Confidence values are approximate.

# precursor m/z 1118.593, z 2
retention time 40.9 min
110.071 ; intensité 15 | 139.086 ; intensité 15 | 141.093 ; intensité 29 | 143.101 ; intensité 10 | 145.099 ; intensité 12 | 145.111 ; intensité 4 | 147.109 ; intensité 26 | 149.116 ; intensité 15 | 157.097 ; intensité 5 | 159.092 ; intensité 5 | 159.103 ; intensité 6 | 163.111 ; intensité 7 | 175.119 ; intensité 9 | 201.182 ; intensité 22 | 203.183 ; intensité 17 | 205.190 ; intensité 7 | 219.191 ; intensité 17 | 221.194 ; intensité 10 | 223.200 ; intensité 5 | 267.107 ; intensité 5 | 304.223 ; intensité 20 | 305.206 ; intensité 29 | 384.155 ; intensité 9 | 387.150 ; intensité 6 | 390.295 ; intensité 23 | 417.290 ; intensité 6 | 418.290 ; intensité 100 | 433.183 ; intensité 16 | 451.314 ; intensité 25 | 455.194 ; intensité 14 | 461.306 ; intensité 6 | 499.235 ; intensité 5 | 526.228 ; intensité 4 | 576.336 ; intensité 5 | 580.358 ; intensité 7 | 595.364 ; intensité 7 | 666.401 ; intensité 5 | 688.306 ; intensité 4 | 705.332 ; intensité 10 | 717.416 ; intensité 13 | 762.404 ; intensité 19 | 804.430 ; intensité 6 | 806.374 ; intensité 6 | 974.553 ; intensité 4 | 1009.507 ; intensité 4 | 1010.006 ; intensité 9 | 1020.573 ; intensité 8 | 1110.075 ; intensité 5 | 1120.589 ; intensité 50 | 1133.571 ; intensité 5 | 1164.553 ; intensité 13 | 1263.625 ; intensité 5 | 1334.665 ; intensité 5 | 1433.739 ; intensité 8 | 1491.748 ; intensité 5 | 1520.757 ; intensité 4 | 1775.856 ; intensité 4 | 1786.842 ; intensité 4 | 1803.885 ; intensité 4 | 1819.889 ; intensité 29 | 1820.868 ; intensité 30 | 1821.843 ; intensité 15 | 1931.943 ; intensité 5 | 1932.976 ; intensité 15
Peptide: (itraq8)-RDADELESWIHEK(itraq8) [highly likely]
Elemental formula: C84[13C]14H154N26[15N]2O31; Taxon: Penaeus vannamei; Neutral mass: 2235.171 Da; Residues whose order the peaks leave open: A3-D4, E5-E7, S8-I10
Fragment assignments: 110.071 imm(H), 159.092 imm(W), 451.314 y1, 461.306 b1, 576.336 b2, 580.358 y2, 717.416 y3, 762.404 b4, 1110.075 p-NH3++, 1133.571 b7, 1775.856 y12

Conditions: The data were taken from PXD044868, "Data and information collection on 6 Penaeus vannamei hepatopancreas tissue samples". The sample originates from Penaeus vannamei. Sample details: material: hepatopancreas; treatment: white spot syndrome virus infection; time: 12 h post infection. For digestion, trypsin was used. Data acquired on Q Exactive HF.